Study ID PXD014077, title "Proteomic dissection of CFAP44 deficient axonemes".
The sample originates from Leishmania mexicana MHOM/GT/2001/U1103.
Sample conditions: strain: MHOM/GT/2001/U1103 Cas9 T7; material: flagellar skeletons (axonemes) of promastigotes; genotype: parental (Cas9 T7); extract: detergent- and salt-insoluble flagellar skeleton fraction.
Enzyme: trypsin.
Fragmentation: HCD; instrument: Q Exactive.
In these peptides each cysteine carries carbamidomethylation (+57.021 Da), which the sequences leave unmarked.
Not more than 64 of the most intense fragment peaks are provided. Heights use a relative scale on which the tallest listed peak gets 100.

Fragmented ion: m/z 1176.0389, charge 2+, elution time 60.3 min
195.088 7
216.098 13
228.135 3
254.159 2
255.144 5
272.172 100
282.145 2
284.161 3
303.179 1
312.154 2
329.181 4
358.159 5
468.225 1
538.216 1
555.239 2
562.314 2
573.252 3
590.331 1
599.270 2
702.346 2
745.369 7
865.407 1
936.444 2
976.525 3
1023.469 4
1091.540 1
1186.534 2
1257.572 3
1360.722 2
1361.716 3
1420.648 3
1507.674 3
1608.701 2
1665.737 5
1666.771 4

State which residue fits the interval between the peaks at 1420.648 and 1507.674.
Peak-to-peak difference 87.026; matches serine (S), residue mass 87.032.

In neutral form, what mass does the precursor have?
2350.063 Da, found by subtracting 1.00728 from the m/z and multiplying the difference by 2.

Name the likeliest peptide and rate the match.
* TNLEDLGTSYAYSAYSIDDPR, confident

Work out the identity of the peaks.
ion	m/z
b2	216.098
internal NL	228.135
y2-H2O	254.159
y2-NH3	255.144
y2	272.172
b3-NH3	312.154
b3	329.181
internal LED	358.159
b5-H2O	555.239
b5	573.252
y6	702.346
y7	865.407
y8	936.444
y9	1023.469
y10	1186.534
y11	1257.572
y12	1420.648
y13	1507.674
y14	1608.701
y15	1665.737

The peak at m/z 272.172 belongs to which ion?
The peak at m/z 272.172 is assigned to y2, which represents the last 2 residues (PR), charge 1+.

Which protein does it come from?
Uncharacterized protein (LMXM_36_2550, E9AT32), residues 238 to 258.